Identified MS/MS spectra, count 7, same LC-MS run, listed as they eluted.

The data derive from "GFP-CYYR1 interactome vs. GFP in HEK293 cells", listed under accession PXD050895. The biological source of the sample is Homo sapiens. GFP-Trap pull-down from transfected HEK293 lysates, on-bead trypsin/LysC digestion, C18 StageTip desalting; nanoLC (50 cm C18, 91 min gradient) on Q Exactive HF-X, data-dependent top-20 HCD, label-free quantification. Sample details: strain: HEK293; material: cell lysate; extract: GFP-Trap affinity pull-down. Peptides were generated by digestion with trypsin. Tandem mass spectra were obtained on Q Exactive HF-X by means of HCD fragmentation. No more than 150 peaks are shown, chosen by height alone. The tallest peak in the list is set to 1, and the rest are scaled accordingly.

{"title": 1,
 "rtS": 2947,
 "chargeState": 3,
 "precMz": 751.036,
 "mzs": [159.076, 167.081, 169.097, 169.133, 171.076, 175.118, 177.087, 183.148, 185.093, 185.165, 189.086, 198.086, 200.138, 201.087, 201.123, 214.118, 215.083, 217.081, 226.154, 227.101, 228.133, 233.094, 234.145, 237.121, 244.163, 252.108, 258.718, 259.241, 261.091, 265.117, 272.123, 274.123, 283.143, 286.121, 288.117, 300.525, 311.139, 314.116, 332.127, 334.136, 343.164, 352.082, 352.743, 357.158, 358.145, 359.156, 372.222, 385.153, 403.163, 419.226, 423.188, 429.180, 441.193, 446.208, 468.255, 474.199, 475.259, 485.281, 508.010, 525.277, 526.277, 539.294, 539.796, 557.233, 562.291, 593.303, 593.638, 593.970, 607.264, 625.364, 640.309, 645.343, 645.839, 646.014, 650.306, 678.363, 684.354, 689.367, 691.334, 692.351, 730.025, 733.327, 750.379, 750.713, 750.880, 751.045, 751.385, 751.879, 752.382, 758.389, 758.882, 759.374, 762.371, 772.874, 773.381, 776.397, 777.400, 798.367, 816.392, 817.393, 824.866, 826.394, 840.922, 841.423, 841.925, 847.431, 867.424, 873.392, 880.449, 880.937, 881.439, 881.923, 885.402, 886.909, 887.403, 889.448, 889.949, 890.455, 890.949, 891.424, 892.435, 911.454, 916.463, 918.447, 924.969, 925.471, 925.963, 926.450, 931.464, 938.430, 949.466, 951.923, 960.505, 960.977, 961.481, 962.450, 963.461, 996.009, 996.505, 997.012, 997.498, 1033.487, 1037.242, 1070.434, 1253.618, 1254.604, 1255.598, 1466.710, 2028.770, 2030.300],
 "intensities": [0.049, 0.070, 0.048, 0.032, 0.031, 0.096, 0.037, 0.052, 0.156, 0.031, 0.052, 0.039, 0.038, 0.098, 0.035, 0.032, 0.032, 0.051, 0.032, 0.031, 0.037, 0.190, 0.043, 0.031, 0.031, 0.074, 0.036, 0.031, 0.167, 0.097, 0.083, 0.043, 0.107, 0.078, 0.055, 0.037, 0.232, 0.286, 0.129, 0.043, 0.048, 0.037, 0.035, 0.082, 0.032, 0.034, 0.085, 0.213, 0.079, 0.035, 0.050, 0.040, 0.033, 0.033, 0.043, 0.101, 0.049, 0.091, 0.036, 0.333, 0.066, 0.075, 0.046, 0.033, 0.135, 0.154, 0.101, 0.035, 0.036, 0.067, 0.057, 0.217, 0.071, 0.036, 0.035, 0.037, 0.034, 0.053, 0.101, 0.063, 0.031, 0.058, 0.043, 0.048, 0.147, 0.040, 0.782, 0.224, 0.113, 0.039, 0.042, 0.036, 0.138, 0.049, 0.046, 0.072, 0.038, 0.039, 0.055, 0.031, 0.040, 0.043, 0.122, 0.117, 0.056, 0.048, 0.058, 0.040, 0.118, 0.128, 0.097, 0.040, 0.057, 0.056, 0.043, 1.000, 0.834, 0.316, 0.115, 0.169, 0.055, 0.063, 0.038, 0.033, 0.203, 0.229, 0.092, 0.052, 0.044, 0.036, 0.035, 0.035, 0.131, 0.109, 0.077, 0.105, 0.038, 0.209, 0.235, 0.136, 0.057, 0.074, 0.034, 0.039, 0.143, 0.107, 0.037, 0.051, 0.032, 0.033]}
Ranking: {"EMAAAPPGRFNIENIDGPHSK": "confident"}
Protein match: NOP protein chaperone 1 (NOPCHAP1, Q8N5I9); Observed mass: 2250.086 Da
Interpreted peaks: internal AP (169.097), internal NI-CO (200.138), internal AAA (214.118), internal NI (228.133), a2 (233.094), y2 (234.145), b2 (261.091), internal MAA (274.123), b3-H2O (314.116), b3 (332.127), b4-H2O (385.153), b4 (403.163), a5 (446.208), y4 (468.255), b5 (474.199), y5 (525.277), y5 isotope (526.277), y6 (640.309), b7-H2O (650.306), y15^2+ (840.922), y15^2+ isotope (841.423), y15^2+ 2nd isotope (841.925), y8 (867.424), y16-H2O^2+ (880.449), y16-NH3^2+ (880.937), y16-NH3^2+ isotope (881.439), y16^2+ (889.448), y16^2+ isotope (889.949), y16^2+ 2nd isotope (890.455), y16^2+ 3rd isotope (890.949), y17-NH3^2+ (916.463), y17^2+ (924.969), y17^2+ isotope (925.471), y18^2+ (960.505), y19^2+ (996.009), y19^2+ isotope (996.505), y19^2+ 2nd isotope (997.012)

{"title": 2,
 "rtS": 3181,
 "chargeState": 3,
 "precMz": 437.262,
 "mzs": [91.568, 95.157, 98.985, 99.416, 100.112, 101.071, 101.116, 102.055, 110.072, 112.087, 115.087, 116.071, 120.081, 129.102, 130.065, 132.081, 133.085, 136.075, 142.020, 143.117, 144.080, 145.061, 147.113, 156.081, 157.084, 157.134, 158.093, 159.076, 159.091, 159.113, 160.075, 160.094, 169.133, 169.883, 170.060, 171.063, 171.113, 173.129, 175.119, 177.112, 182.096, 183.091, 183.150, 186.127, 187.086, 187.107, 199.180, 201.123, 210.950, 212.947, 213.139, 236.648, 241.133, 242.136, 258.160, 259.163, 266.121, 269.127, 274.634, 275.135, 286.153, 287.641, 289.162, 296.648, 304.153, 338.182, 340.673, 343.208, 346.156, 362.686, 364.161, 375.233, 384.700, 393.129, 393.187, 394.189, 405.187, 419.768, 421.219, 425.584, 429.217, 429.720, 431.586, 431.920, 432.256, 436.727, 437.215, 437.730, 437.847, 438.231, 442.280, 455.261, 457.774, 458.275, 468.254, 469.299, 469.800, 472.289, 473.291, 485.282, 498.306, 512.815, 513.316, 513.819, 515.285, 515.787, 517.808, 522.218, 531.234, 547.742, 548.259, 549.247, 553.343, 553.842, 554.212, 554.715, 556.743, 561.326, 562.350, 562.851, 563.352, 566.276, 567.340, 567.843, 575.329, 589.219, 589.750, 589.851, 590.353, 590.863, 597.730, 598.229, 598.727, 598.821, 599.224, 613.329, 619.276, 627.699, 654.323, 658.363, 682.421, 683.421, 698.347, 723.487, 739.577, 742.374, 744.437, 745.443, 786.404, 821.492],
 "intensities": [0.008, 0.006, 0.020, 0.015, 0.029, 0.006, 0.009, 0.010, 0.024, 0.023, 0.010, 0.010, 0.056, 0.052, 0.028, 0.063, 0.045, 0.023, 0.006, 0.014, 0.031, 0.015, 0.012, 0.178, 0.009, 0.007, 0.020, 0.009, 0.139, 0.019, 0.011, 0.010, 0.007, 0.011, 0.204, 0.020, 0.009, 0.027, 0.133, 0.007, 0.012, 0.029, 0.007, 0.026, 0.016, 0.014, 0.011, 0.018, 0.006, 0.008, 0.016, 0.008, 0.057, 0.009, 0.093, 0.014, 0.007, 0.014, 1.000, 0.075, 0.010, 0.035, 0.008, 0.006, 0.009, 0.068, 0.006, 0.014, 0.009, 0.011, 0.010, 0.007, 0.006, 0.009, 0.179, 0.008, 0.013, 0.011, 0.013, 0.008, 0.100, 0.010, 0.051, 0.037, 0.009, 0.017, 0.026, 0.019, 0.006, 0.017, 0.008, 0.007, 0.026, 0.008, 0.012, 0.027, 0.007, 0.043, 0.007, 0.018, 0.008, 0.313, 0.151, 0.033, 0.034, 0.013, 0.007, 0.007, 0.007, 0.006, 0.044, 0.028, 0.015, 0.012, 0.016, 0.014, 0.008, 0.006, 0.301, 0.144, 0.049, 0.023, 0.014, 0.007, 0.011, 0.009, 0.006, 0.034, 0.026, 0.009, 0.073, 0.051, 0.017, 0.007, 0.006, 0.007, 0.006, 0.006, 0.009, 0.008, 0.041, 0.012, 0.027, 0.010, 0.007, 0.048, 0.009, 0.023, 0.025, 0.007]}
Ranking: {"WVSVRPLPSIR": "confident"}
Protein match: Zinc finger CCCH domain-containing protein 7B (ZC3H7B, Q9UGR2); Observed mass: 1308.764 Da
Interpreted peaks: immonium R-NH3 (112.087), y1-NH3 (158.093), immonium W (159.091), immonium W isotope (160.094), y1 (175.119), y4^2+ (236.648), a2 (258.160), a2 isotope (259.163), b2 (286.153), internal SVR (343.208), y3 (375.233), y7^2+ (419.768), p-NH3^3+ (431.586), p-NH3^3+ isotope (431.920), p-NH3^3+ 2nd isotope (432.256), internal VSVR (442.280), y4-NH3 (455.261), y8^2+ (469.299), y8^2+ isotope (469.800), y4 (472.289), y4 isotope (473.291), y9^2+ (512.815), y9^2+ isotope (513.316), y9^2+ 2nd isotope (513.819), y10-H2O^2+ (553.343), y10-H2O^2+ isotope (553.842), y10^2+ (562.350), y10^2+ isotope (562.851), y10^2+ 2nd isotope (563.352), y6 (682.421), y6 isotope (683.421), y7-NH3 (821.492)

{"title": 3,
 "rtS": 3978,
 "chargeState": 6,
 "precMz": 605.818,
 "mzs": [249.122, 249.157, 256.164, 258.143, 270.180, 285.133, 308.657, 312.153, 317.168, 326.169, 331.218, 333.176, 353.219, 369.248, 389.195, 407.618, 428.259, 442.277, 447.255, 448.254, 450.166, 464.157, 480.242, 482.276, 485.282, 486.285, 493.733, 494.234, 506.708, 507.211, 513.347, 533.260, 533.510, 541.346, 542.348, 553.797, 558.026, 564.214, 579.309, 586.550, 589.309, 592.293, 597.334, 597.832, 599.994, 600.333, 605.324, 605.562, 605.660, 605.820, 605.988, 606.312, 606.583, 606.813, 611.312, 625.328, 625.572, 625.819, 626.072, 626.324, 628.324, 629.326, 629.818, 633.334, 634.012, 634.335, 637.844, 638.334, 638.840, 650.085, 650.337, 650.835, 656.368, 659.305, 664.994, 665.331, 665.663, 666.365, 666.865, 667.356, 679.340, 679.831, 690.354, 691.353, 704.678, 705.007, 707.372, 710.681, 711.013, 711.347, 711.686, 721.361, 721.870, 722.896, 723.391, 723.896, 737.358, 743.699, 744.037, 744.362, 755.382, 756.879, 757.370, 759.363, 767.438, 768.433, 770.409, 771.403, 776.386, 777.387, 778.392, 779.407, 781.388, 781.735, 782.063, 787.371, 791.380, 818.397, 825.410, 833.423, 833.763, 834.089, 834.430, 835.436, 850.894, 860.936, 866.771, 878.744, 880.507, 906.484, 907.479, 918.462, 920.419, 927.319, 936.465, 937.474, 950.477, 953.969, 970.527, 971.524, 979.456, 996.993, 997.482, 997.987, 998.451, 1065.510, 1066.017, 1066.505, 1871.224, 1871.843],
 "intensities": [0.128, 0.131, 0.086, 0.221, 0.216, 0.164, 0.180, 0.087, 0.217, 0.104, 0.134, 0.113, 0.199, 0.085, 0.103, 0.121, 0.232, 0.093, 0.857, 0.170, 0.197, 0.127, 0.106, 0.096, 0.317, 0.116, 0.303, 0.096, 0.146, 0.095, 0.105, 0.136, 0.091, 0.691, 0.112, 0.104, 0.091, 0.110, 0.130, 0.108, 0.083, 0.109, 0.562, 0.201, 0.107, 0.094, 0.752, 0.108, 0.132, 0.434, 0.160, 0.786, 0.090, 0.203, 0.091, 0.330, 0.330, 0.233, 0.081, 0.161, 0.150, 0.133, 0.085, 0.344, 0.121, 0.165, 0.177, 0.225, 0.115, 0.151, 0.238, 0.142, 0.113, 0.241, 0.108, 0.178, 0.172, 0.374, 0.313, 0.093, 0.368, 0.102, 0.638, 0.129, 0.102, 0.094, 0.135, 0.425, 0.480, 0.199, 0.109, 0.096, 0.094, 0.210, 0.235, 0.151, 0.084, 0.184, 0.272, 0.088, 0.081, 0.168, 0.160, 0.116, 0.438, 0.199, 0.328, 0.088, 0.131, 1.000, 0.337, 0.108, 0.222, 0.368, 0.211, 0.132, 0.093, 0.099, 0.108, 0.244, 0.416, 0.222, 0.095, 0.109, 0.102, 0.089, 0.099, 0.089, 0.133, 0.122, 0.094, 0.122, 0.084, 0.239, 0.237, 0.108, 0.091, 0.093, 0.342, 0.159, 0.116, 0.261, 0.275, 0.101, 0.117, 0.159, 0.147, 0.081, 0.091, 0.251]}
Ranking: {"VALTENYELVGVIVHSGQAHAGHYYSFIKDRR": "probable"}
Protein match: Ubiquitin carboxyl-terminal hydrolase 24 (USP24, Q9UPU5); Observed mass: 3628.864 Da
Interpreted peaks: y2 (331.218), a6 (600.333), b6 (628.324), y17^3+ (664.994), y17^3+ isotope (665.331), y17^3+ 2nd isotope (665.663), y18^3+ (710.681), y18^3+ isotope (711.013), y18^3+ 2nd isotope (711.347), y18^3+ 3rd isotope (711.686), y11^2+ (721.361), y19^3+ (743.699), y19^3+ isotope (744.037), y12^2+ (756.879), y20^3+ (781.388), b7 (791.380), y13^2+ (825.410), y22^3+ (833.423), y22^3+ isotope (833.763), y14^2+ (860.936), b8 (920.419), y17^2+ (996.993), y18^2+ (1065.510), y18^2+ isotope (1066.017)

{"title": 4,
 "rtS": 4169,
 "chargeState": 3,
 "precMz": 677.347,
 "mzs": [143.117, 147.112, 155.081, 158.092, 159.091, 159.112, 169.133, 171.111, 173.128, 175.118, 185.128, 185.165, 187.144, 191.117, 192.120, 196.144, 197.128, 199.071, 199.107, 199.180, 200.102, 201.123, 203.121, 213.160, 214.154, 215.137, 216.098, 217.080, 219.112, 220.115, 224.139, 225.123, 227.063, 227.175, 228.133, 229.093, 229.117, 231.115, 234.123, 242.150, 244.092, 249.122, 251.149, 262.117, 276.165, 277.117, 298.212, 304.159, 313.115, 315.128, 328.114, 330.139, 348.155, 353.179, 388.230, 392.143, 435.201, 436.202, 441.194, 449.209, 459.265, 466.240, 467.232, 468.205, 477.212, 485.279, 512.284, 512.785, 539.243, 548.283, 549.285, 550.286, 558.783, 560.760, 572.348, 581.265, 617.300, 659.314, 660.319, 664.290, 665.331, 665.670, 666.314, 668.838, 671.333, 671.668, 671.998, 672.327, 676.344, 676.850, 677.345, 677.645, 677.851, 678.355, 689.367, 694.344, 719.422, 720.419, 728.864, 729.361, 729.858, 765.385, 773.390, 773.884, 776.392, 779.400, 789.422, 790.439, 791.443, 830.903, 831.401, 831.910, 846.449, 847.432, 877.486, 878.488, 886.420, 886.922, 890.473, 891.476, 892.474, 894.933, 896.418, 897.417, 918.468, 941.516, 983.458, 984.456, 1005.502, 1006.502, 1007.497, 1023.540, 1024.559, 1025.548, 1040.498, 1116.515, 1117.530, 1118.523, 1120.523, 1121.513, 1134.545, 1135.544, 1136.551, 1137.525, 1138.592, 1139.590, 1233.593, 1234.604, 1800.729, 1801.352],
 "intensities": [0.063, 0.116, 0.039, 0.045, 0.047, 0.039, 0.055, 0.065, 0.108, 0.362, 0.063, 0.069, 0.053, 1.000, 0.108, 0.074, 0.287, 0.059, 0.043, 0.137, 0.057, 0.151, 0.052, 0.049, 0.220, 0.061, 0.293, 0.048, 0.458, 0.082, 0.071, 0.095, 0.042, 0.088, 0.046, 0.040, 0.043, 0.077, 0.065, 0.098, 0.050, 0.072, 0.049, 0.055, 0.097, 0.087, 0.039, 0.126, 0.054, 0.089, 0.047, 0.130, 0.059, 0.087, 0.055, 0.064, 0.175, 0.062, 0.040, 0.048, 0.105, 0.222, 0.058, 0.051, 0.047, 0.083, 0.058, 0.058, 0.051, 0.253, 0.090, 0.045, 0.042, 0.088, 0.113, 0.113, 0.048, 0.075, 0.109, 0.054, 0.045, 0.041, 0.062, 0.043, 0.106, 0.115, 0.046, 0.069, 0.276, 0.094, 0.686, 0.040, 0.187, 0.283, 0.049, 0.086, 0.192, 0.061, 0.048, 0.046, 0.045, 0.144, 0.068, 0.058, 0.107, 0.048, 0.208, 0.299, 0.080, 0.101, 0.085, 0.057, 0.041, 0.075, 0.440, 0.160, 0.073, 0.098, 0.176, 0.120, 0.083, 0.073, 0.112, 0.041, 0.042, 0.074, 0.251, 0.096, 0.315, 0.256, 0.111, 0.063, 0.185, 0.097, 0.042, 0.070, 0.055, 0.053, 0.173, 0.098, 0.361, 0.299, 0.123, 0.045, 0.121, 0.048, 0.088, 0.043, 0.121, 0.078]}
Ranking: {"QLQDAQILHSMAIDSGFR": "probable"}
Protein match: tRNA wybutosine-synthesizing protein 3 homolog (TYW3, Q6IPR3); Observed mass: 2029.019 Da
Interpreted peaks: y1-NH3 (158.092), y1 (175.118), a2 (214.154), b2-H2O (224.139), b2-NH3 (225.123), b2 (242.150), internal QDA (315.128), b3-NH3 (353.179), y4-NH3 (449.209), y4 (466.240), b4-NH3 (468.205), b5-NH3 (539.243), b10-H2O^2+ (558.783), y10^2+ (560.760), y5 (581.265), y11^2+ (617.300), b12-NH3^2+ (660.319), y12-NH3^2+ (665.331), b6-H2O (666.314), b12^2+ (668.838), p-H2O^3+ (671.333), p-H2O^3+ isotope (671.668), p-H2O^3+ 2nd isotope (671.998), p-H2O^3+ 3rd isotope (672.327), y6 (694.344), y13-H2O^2+ (728.864), y13-H2O^2+ isotope (729.361), y13-H2O^2+ 2nd isotope (729.858), y7 (765.385), y14^2+ (773.390), b7-H2O (779.400), y15^2+ (830.903), y15^2+ isotope (831.401), y15^2+ 2nd isotope (831.910), y16-NH3^2+ (886.420), y16-NH3^2+ isotope (886.922), y16^2+ (894.933), y8 (896.418), y8 isotope (897.417), y9 (983.458), y9 isotope (984.456), y10 (1120.523), y11 (1233.593), y11 isotope (1234.604)

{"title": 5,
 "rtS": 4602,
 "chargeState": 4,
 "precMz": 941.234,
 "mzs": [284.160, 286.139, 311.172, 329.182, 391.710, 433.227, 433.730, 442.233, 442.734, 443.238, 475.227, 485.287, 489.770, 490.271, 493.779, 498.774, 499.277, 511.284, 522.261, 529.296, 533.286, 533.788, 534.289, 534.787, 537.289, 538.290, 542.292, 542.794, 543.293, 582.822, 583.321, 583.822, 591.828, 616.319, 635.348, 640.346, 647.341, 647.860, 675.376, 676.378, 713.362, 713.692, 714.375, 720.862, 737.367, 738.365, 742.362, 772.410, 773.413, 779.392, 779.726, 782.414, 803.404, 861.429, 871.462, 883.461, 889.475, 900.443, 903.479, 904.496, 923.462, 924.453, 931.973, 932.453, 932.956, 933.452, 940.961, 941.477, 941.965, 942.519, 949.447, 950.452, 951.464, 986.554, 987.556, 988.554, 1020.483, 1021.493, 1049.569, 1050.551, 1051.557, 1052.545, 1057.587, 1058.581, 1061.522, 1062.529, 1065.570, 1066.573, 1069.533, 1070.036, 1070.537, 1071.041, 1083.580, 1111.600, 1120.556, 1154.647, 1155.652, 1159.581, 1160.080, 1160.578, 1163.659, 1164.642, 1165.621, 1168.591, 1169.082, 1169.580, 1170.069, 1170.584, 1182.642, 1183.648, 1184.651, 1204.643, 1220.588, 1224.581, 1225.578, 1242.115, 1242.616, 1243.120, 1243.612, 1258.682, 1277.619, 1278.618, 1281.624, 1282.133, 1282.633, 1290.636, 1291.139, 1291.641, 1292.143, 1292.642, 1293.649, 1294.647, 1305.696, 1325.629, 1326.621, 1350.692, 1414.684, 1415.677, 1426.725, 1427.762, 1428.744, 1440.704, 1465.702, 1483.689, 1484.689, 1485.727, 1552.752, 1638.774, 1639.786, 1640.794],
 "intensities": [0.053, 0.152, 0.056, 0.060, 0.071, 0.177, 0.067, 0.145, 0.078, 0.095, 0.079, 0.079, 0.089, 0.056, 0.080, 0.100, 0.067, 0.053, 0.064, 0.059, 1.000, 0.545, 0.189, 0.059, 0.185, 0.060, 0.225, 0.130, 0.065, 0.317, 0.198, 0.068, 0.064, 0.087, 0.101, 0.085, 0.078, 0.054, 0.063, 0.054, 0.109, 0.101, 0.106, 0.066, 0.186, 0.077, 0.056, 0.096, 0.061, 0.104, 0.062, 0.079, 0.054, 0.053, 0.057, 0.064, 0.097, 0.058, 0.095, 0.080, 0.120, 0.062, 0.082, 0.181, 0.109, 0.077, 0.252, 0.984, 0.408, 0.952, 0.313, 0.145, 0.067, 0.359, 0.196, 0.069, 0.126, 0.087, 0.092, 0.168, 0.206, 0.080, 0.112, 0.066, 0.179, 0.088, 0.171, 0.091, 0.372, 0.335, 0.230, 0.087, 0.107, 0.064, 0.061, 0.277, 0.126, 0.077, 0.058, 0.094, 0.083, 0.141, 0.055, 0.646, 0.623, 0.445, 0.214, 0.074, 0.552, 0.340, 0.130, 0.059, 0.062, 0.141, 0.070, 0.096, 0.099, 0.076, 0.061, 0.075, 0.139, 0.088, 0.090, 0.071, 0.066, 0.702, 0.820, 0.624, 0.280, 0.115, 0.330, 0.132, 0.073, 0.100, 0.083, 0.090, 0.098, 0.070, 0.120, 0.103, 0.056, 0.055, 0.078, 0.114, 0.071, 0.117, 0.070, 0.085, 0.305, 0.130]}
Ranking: {"MRPHIFTLSVPFPTPLEAEIAHGSLAPDAEPHQR": "confident"}
Protein match: EKC/KEOPS complex subunit LAGE3 (LAGE3, Q14657); Observed mass: 3760.907 Da
Interpreted peaks: internal SVP (284.160), internal GSLA (329.182), b6^2+ (391.710), b7-H2O^2+ (433.227), b7-H2O^2+ isotope (433.730), b7^2+ (442.233), b7^2+ isotope (442.734), y8^2+ (475.227), b8-H2O^2+ (489.770), b8-H2O^2+ isotope (490.271), b8^2+ (498.774), b8^2+ isotope (499.277), b4 (522.261), b9-H2O^2+ (533.286), b9-H2O^2+ isotope (533.788), b9-H2O^2+ 2nd isotope (534.289), b9-H2O^2+ 3rd isotope (534.787), y4 (537.289), internal PTPLE (538.290), b9^2+ (542.292), b9^2+ isotope (542.794), b9^2+ 2nd isotope (543.293), b10-H2O^2+ (582.822), b10-H2O^2+ isotope (583.321), b10-H2O^2+ 2nd isotope (583.822), b10^2+ (591.828), b5 (635.348), b11^2+ (640.346), y20^3+ (713.362), y20^3+ isotope (713.692), y6 (737.367), y6 isotope (738.365), y22^3+ (779.392), y22^3+ isotope (779.726), b6 (782.414), b7 (883.461), y8 (949.447), y8 isotope (950.452), y8 2nd isotope (951.464), y9 (1020.483), y9 isotope (1021.493), b9-H2O (1065.570), b9-H2O isotope (1066.573), y20^2+ (1069.533), y20^2+ isotope (1070.036), y20^2+ 2nd isotope (1070.537), y20^2+ 3rd isotope (1071.041), b9 (1083.580), a10 (1154.647), a10 isotope (1155.652), y22-H2O^2+ (1159.581), y22-H2O^2+ isotope (1160.080), y22-H2O^2+ 2nd isotope (1160.578), b10-H2O (1164.642), b10-NH3 (1165.621), y22^2+ (1168.591), b10 (1182.642), b10 isotope (1183.648), b10 2nd isotope (1184.651), y11 (1220.588), y23^2+ (1242.115), y23^2+ isotope (1242.616), y23^2+ 2nd isotope (1243.120), y23^2+ 3rd isotope (1243.612), y12 (1277.619), y12 isotope (1278.618), y24-H2O^2+ (1281.624), y24-H2O^2+ isotope (1282.133), y24-H2O^2+ 2nd isotope (1282.633), y24^2+ (1290.636), y24^2+ isotope (1291.139), y24^2+ 2nd isotope (1291.641), y24^2+ 3rd isotope (1292.143), y13 (1414.684), y13 isotope (1415.677), y14 (1485.727)

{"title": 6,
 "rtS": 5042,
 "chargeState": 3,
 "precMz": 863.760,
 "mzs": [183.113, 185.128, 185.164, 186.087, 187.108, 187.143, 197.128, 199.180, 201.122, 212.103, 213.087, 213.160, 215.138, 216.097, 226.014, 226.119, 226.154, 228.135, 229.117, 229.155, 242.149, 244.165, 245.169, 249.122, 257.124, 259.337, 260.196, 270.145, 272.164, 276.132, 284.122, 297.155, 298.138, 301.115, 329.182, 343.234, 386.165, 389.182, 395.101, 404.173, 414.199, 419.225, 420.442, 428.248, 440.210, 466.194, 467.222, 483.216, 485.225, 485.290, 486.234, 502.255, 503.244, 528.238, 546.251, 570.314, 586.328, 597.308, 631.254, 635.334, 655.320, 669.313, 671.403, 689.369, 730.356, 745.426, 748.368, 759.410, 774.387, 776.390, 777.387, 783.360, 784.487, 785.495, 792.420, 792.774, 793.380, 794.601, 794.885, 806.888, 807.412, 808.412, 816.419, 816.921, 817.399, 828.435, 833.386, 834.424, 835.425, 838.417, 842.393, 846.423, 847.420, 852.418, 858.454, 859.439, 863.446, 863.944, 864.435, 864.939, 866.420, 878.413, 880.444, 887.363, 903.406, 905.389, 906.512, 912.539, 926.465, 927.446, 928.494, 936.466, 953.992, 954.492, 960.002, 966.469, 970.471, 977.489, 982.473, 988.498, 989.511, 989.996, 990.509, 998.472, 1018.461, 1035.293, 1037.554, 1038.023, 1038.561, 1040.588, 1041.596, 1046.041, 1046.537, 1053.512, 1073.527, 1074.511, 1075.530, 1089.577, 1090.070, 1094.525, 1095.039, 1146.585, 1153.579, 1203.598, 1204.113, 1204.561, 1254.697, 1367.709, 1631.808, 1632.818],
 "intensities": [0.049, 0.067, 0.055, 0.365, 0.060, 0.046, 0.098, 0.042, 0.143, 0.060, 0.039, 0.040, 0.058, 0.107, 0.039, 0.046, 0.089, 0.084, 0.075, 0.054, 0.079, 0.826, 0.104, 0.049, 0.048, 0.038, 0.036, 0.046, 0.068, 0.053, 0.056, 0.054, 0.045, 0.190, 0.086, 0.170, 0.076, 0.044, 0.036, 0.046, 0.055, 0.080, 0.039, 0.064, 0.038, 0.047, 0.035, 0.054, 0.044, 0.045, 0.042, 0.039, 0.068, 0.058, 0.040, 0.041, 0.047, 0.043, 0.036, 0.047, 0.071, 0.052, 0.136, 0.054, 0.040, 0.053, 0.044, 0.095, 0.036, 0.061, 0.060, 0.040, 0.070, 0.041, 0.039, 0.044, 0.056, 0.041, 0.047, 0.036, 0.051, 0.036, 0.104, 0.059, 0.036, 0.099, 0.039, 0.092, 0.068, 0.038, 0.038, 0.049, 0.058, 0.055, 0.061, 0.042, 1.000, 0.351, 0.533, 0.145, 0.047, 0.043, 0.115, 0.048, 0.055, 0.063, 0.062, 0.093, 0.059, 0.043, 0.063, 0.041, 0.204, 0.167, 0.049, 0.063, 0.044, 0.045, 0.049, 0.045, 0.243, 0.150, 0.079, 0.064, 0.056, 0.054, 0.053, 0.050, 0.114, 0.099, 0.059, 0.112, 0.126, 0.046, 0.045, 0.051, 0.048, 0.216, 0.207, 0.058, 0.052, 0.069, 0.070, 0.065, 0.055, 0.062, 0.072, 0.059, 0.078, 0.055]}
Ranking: {"TSQSVSGEEIDAMDVQQLSQIVPK": "probable"}
Protein match: Calcium-transporting ATPase type 2C member 1 (ATP2C1, P98194); Observed mass: 2588.258 Da
Interpreted peaks: y2-H2O (226.154), y2 (244.165), y2 isotope (245.169), internal QLS (329.182), y3 (343.234), b4-H2O (386.165), b4 (404.173), internal SQIV (428.248), b5-H2O (485.225), b5 (503.244), y6 (671.403), y7 (784.487), y7 isotope (785.495), y15-NH3^2+ (834.424), b9-H2O (887.363), b9 (905.389), y8 (912.539), b10 (1018.461), y9 (1040.588), y9 isotope (1041.596), y11 (1254.697), y12-H2O (1367.709)

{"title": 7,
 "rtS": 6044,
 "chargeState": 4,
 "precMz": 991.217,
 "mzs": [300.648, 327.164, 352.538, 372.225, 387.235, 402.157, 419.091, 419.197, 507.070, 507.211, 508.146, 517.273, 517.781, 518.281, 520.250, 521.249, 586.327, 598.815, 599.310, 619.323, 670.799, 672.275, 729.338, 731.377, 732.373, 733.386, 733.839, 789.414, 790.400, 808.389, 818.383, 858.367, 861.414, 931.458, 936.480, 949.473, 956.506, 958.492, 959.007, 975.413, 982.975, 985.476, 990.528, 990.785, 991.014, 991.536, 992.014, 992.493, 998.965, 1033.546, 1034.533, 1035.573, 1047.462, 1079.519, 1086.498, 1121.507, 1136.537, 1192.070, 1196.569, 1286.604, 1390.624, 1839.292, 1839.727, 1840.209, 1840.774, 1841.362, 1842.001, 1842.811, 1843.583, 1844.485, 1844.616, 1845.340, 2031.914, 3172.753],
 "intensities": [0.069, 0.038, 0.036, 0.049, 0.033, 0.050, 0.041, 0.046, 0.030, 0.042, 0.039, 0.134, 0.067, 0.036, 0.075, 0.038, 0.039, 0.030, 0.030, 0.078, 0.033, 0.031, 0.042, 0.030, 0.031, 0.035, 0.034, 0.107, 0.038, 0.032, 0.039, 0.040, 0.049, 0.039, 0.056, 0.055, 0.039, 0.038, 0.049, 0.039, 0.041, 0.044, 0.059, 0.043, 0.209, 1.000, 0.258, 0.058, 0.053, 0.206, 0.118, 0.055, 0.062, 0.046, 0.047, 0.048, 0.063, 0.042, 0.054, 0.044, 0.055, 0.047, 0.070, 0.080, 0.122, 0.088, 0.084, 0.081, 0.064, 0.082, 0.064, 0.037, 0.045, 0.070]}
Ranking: {"SVDPTQTEYQGMIEIVEEGDMKGEVYPFGIVGMANK": "probable"}
Protein match: Cold shock domain-containing protein E1 (CSDE1, O75534); Observed mass: 3960.839 Da
Interpreted peaks: internal PTQ (327.164), y10^2+ (517.273), y5 (520.250), y5 isotope (521.249), y11^2+ (598.815), y6 (619.323), b7 (729.338), y14-H2O^2+ (732.373), y8 (789.414), b8 (858.367), y9 (936.480), y10 (1033.546), y22^2+ (1192.070), b34-NH3^2+ (1842.811), b18-H2O (2031.914)